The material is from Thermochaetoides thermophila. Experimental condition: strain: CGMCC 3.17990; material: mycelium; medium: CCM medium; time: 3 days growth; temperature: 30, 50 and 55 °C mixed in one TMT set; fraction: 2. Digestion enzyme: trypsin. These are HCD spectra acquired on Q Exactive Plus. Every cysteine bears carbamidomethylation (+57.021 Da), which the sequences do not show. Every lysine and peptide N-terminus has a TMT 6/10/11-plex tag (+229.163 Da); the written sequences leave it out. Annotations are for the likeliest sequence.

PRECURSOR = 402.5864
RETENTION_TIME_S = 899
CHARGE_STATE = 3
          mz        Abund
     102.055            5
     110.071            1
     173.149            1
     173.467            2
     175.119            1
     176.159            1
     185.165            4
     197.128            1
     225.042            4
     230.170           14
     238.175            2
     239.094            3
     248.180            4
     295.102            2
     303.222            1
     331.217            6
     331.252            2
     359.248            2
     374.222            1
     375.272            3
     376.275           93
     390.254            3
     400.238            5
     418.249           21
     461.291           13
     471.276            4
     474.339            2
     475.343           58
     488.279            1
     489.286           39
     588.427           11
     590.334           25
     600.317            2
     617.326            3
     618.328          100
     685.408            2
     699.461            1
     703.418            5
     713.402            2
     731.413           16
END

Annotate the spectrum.
102.06,imm E
230.17,cleaved tag
238.18,y2^2
303.22,a1
331.22,b1
359.25,y1-NH3
376.28,y1
390.25,a2
400.24,b2-H2O
418.25,b2
461.29,a3
471.28,b3-H2O
475.34,y2
489.29,b3
588.43,y3
590.33,a4
600.32,b4-H2O
618.33,b4
699.46,y4-H2O
703.42,a5
713.40,b5-H2O
731.41,b5

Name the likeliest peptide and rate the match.
  TSAELVK 99%

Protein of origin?
S-adenosylmethionine synthase (CTHT_0009260, G0S098, Chaetomium thermophilum), residues 344 to 350.